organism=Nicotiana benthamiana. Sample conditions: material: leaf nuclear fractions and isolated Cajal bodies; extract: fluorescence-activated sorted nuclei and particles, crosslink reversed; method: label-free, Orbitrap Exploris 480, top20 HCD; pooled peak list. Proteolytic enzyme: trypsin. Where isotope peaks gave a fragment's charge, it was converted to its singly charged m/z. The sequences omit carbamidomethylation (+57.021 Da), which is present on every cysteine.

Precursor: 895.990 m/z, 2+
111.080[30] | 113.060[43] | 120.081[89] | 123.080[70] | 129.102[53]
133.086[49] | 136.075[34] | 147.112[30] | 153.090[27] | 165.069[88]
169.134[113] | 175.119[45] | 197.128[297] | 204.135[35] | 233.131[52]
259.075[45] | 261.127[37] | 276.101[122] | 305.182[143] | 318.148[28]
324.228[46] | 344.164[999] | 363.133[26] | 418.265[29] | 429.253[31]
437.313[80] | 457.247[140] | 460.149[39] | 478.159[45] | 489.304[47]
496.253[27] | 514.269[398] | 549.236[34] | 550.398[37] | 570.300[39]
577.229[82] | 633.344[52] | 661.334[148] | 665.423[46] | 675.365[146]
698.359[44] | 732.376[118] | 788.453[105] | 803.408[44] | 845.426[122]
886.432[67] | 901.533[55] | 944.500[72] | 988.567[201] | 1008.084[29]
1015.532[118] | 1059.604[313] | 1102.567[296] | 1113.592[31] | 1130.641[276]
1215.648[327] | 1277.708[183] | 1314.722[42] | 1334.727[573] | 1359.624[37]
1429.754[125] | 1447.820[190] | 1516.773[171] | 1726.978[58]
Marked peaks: y1+ +K (147.112), y2+ +G (204.135), y3+ +T (305.182), y4+ +I (418.265), y5+ +A (489.304), y7+ +GE (675.365), y8+ +L (788.453), y9+ +L (901.533), y10+ +S (988.567), y11+ +A (1059.604), y12+ +A (1130.641), y13+ +F (1277.708), y14+ +G (1334.727), y15+ +I (1447.820), b2+ +(+26.02)-VA (197.128), b3+ +M(+15.99) (344.164), b4+ +I (457.247), b5+ +G (514.269), b6+ +F (661.334), b7+ +A (732.376), b8+ +A (803.408), y1-H2O+ (129.102), b5-H2O+ (496.253), a2+ (169.134), a4+ (429.253), a6+ (633.344), M(+15.99)I-CO internal (233.131), M(+15.99)I internal (261.127), M(+15.99)IG internal (318.148), F immonium (120.081)
Peptide: (+26.02)-VAM(+15.99)IGFAASLLGEAITGK
Reliability: probable, 90%
Mods: an acetaldehyde adduct on the N-terminus and oxidation on M3
Calculated monoisotopic mass: 1789.9648 Da
Bond coverage: 15 of 17
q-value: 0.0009
Measured neutral mass: 1789.965 Da